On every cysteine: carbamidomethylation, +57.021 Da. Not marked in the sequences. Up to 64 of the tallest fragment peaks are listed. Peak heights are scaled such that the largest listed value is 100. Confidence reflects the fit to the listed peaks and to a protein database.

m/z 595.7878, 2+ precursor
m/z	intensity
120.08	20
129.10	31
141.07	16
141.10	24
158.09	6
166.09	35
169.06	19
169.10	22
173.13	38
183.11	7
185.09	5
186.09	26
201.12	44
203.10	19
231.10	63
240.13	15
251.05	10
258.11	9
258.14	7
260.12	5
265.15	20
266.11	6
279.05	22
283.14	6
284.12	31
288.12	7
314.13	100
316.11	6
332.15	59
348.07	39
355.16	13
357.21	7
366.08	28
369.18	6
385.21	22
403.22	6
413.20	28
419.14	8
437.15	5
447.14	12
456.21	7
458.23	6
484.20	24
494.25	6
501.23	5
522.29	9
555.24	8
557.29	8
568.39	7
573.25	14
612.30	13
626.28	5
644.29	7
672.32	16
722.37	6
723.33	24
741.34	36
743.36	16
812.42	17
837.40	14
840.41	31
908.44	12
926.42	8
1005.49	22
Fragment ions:
120.08 imm F
158.09 a(2)
166.09 y(1)
169.06 b(2)-NH3
186.09 b(2)
265.15 y(2)
266.11 b(3)-NH3
283.14 b(3)
494.25 y(9)-H2O++
522.29 y(4)
722.37 y(6)
837.40 y(7)
908.44 y(8)
926.42 b(9)
1005.49 y(9)
Candidates, best first: {"ANPADAEKEVF": "99%"}
Modified residues: none | Chemical formula: C52H79N13O19 | Backbone bonds with an ion: 7 of 10 | Protein: proline--tRNA ligase (pars-1, Q22620) | Residues: 252-262 | Species: Caenorhabditis elegans | Measured neutral mass: 1189.561 Da | Order not fixed by the main ion series: A1-N2, A6-E7, K8-E9

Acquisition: The sample was prepared from Caenorhabditis elegans. The sample: strain: syp-4::ha(ie29); gfp::cosa-1(meIs8); genotype: HA-tagged SYP-4, GFP-tagged COSA-1; material: meiotic nuclei from germline; time: young adult (48 hours after L1); medium: peptone-enriched nematode growth medium with E. coli OP50; treatment: bait: anti-HA antibody (SYP-4::HA); extract: anti-HA immunoprecipitation, in-gel digestion. Enzyme: chymotrypsin.